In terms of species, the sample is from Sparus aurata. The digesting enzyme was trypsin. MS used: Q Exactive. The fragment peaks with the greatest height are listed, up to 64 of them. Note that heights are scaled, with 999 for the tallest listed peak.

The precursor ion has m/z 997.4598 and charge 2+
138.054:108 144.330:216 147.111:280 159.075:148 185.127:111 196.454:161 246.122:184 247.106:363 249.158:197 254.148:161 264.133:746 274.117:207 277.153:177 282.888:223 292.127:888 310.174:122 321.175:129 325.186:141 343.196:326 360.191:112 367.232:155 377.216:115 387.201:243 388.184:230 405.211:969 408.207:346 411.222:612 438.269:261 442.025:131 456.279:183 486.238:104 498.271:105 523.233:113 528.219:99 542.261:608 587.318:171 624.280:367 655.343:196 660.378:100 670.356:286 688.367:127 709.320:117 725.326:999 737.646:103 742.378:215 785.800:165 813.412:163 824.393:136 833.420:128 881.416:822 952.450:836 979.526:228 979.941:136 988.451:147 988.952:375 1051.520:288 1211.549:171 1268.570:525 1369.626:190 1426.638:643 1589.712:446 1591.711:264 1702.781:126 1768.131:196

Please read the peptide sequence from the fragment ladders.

The precursor sits at m/z 997.4598 with charge 2+, so the neutral mass is 1992.905 Da.

The y-ion series, read from the C-terminus, with a start of 19.018 (water plus a proton):
y1 147.111: +128.093 = K
y3 321.175: +174.064 = a mass that would fit S + S
y4 408.207: +87.032 = S
y5 523.233: +115.026 = D
y6 624.280: +101.047 = T
y7 725.326: +101.046 = T
y8 824.393: +99.067 = V
y9 881.416: +57.023 = G
y10 952.450: +71.034 = A
y11 1051.520: +99.070 = V
y12 1211.549: +160.029 = C(+57.02)
y13 1268.570: +57.021 = G
y14 1369.626: +101.056 = T
y15 1426.638: +57.012 = G
y16 1589.712: +163.074 = Y
y17 1702.781: +113.069 = L/I
Gap from the last y ion to MH+: 291.13 = a gap (could be Q + Y, in either order)

From a start of one proton (1.007), the b ions read from the N-terminal end:
b2 292.127: +291.120 = a gap (could be Q + Y, in either order)
b3 405.211: +113.084 = L/I

From these steps alone: [291.120]LYGTGC(cam)VAGVTTDS[174.064]K. Leu and Ile weigh the same, so both are written L.

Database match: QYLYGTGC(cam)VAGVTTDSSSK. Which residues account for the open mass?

Gap 291.120 -> QY (291.122)
Gap 174.064 -> SS (174.064)
Whole peptide: calculated 1992.910 Da, measured 1992.905.

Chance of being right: 0.99
Peak identities: y7 = 725.326, b3 = 405.211, b2 = 292.127, y10 = 952.450, y9 = 881.416, a2 = 264.133, y15 = 1426.638, y13 = 1268.570, y16 = 1589.712, p-NH3^2 = 988.952, y6 = 624.280, y4 = 408.207, y11 = 1051.520, y1 = 147.111, b3-H2O = 387.201, b3-NH3 = 388.184, b2-H2O = 274.117, int. YL-CO = 249.158, y14 = 1369.626, int. YL = 277.153, y12 = 1211.549, int. GT = 159.075, p-H2O^2 = 988.451, y8 = 824.393, y3 = 321.175, y17 = 1702.781, b6-NH3 = 709.320, a3 = 377.216, y5 = 523.233